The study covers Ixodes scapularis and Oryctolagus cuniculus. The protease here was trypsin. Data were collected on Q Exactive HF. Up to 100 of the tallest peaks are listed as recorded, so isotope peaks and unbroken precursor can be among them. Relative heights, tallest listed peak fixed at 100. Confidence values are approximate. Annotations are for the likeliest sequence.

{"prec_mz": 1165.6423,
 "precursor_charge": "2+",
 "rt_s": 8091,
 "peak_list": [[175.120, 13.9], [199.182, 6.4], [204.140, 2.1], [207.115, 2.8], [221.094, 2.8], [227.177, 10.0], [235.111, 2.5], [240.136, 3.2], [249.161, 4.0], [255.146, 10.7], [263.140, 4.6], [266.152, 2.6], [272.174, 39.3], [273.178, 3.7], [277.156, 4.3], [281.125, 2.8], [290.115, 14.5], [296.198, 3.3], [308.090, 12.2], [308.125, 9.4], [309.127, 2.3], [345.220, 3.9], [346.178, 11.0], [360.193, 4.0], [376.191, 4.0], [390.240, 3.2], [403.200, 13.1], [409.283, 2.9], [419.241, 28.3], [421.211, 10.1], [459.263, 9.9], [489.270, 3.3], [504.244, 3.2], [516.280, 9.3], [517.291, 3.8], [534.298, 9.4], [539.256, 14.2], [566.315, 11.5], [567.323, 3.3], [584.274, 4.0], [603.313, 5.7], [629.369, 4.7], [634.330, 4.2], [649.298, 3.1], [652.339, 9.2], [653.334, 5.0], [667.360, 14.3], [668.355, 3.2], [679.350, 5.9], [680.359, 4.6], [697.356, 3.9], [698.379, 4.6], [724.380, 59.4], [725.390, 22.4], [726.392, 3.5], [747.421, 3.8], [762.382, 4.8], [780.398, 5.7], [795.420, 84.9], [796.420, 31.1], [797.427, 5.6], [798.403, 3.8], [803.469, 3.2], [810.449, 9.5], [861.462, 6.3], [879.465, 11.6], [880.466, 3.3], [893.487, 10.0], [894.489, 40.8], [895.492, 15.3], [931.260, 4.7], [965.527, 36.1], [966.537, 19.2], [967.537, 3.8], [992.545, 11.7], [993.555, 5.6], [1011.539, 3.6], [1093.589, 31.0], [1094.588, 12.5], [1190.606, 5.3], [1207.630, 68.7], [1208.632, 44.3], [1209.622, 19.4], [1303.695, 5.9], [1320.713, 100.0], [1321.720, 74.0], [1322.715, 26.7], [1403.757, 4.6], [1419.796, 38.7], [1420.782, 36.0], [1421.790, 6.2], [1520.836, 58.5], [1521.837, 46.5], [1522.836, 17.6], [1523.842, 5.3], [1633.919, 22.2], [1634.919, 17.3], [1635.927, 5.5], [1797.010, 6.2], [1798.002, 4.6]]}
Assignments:
175.12	y1 +R
272.17	y2 +P
419.24	y3 +F
566.32	y4 +F
667.36	y5 +T
724.38	y6 +G
795.42	y7 +A
894.49	y8 +V
965.53	y9 +A
1093.59	y10 +Q
1207.63	y11 +N
1320.71	y12 +L
1419.80	y13 +V
1520.84	y14 +T
1633.92	y15 +L
227.18	b2 +IL
390.24	b3 +Y
534.30	b5 +GS
697.36	b6 +Y
810.45	b7 +L
255.15	y2-NH3
1190.61	y11-NH3
1303.70	y12-NH3
516.28	b5-H2O
679.35	b6-H2O
893.49	b8-H2O
992.55	b9-H2O
199.18	a2
221.09	int YG
249.16	int LY-CO
277.16	int LY
290.12	int YGS-H2O
308.13	int YGS
421.21	int LYGS
273.18	y2+i
309.13	int YGS+i
567.32	y4+i
680.36	b6-H2O+i
796.42	y7+i
797.43	y7+2i
895.49	y8+i
966.54	y9+i
967.54	y9+2i
993.56	b9-H2O+i
1094.59	y10+i
1208.63	y11+i
1321.72	y12+i
1322.72	y12+2i
1521.84	y14+i
1522.84	y14+2i
1523.84	y14+3i
1634.92	y15+i
1635.93	y15+2i
Sequence: ILYGSYLTVLNQAVAGTFFPR - 99%
Modifications: none
Formula: C111H168N26O29
Calculated mass: 2329.2471 Da
Precursor error: +9.9 ppm
Neutral mass: 2329.270 Da
Residues the ladder does not order: G4-S5